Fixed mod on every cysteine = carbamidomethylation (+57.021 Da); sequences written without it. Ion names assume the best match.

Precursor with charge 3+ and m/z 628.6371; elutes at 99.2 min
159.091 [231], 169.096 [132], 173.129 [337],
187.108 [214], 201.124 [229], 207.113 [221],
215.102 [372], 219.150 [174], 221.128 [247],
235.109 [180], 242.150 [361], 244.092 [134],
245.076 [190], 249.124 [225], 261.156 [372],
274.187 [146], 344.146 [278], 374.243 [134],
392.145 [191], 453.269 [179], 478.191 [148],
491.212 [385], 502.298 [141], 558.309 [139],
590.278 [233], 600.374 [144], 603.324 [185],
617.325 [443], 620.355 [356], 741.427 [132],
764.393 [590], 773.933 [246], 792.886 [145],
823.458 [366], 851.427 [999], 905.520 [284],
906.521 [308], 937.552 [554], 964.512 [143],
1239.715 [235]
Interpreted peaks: 173.13 -> int. VT-CO | 187.11 -> a2 | 201.12 -> int. VT | 207.11 -> int. SF-CO | 215.10 -> b2 | 235.11 -> int. SF | 242.15 -> int. QI | 244.09 -> int. DQ | 245.08 -> int. DE | 261.16 -> y2 | 344.15 -> b3 | 374.24 -> y3 | 392.15 -> int. DEF | 478.19 -> int. SFDQ | 491.21 -> b4 | 502.30 -> y4 | 590.28 -> b5 | 617.33 -> y5 | 764.39 -> y6 | 851.43 -> y7 | 964.51 -> y8
Matches:
1. VDEFVTDNLSFDQINK (confidence 99%)
Formula: C83H126N20O30
Calculated monoisotopic mass: 1882.8949 Da
Share of listed intensity explained: 59%
Cleavages seen: 11 of 15
Protein's organism: Cricetulus griseus
Measured neutral mass: 1882.889 Da

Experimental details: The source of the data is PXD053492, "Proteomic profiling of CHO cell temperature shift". In terms of species, the sample is from Cricetulus griseus. Protease for the digest: trypsin. Fragmentation: HCD; instrument: Orbitrap Eclipse.